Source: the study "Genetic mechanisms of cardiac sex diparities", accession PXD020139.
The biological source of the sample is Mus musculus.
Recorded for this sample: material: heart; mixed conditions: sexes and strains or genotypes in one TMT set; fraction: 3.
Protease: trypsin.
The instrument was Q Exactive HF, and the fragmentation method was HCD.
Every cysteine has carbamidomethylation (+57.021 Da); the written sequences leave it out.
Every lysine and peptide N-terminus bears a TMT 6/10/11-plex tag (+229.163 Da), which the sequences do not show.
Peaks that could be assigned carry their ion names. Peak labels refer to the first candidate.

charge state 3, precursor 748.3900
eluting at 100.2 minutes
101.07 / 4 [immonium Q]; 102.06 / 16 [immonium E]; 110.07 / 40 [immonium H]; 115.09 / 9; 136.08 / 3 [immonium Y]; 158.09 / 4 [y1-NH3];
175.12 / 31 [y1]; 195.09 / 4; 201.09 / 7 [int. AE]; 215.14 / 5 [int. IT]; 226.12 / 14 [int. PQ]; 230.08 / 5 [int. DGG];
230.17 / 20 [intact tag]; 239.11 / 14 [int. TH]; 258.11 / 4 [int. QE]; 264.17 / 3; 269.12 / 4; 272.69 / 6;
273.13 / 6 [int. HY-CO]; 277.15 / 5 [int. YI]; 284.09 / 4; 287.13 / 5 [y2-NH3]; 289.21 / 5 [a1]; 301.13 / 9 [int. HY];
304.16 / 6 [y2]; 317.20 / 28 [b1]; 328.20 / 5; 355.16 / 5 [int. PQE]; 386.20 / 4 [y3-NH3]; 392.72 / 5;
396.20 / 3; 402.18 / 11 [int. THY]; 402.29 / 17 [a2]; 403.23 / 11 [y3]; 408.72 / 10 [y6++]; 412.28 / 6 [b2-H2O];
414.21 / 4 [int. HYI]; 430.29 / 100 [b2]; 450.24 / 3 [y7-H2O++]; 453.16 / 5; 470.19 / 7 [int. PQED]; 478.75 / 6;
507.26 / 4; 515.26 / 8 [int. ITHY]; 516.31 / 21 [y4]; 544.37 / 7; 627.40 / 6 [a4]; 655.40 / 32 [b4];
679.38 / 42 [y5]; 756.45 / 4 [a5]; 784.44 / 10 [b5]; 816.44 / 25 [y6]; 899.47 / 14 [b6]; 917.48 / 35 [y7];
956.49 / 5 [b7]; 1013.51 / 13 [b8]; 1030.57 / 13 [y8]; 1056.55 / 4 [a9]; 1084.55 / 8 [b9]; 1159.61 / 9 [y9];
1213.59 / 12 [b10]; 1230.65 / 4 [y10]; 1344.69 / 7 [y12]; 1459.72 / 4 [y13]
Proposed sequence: SLPQEDGGAEITHYIVER 0.99
Calculated mass: 2242.1433 Da
Precursor mass error: +2.2 ppm
Bond coverage: 16 of 17
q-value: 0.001
Protein match: Titin (Ttn, A2ASS6)
Residues: 30951-30968
Taxon: Mus musculus
Cleavage: one end was not made by the enzyme
Residues the ladder does not order: P3-Q4